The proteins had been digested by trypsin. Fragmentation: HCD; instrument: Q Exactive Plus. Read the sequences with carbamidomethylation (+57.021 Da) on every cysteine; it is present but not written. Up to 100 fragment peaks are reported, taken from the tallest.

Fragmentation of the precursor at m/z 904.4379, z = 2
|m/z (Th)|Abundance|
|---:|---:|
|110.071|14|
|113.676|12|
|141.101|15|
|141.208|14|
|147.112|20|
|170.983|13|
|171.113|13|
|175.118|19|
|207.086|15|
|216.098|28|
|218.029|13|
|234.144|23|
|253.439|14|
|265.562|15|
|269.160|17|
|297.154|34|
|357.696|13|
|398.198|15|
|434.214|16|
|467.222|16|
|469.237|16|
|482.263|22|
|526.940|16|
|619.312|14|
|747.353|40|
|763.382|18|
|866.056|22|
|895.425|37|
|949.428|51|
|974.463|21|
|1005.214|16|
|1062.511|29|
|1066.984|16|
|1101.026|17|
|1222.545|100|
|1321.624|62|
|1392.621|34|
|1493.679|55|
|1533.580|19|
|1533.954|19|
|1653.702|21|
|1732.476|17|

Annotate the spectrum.
110.071 imm(H), 147.112 y1, 171.113 int(AV), 216.098 b3, 234.144 y2, 297.154 b4-H2O, 398.198 b5-H2O, 469.237 b6-H2O, 482.263 y4, 619.312 y5, 747.353 y13 2+, 895.425 precursor-H2O 2+, 949.428 y8, 1062.511 y9, 1222.545 y10, 1321.624 y11, 1493.679 y13

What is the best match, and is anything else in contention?
  GASVTAVCLSQDHTFSK | firm

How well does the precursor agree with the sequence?
m/z (calc) = 904.4358; error = +2.3 ppm.

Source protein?
MOSC domain-containing protein (Mp_4g08920, A0AAF6B7X2), residues 2 to 18.

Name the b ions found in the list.
b3.

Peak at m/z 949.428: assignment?
Peak m/z 949.428 -> y8: the last 8 residues (SQDHTFSK), charge 1+.